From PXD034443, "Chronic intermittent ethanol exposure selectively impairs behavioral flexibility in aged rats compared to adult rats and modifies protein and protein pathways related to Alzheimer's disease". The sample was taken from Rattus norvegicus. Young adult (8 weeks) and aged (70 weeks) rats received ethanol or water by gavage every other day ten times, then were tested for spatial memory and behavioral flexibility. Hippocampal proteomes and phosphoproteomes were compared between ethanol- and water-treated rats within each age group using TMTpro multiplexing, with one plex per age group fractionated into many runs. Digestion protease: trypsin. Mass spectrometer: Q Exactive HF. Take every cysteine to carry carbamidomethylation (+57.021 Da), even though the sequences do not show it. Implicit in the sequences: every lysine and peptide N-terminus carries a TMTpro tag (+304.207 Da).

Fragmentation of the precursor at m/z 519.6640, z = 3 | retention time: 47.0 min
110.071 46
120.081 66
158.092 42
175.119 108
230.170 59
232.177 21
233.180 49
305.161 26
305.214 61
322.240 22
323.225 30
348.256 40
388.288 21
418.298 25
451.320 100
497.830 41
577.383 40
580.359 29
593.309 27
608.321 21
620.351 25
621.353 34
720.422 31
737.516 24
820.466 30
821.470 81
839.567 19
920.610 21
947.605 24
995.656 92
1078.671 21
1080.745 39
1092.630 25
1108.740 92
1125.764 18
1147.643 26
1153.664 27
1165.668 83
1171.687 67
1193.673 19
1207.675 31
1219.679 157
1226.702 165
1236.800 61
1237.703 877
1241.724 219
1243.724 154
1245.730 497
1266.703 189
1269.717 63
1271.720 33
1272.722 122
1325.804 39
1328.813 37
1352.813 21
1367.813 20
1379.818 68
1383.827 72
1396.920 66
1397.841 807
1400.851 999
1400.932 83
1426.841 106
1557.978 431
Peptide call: KTVGLQFR
Estimated confidence: 90%
PTMs: only the fixed ones; Formula: C59[13C]14H123N15[15N]4O17; Precursor error: +0.4 ppm; Explained intensity: 6%; Backbone bonds with an ion: 4 of 7; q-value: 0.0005; Measured neutral mass: 1555.970 Da
Annotation:
175.119 → y1
120.081 → F immonium
305.214 → whole tag
158.092 → y1-NH3
497.830 → b4++
820.466 → y7
305.161 → y2-NH3
620.351 → y5
737.516 → b1
920.610 → b3-NH3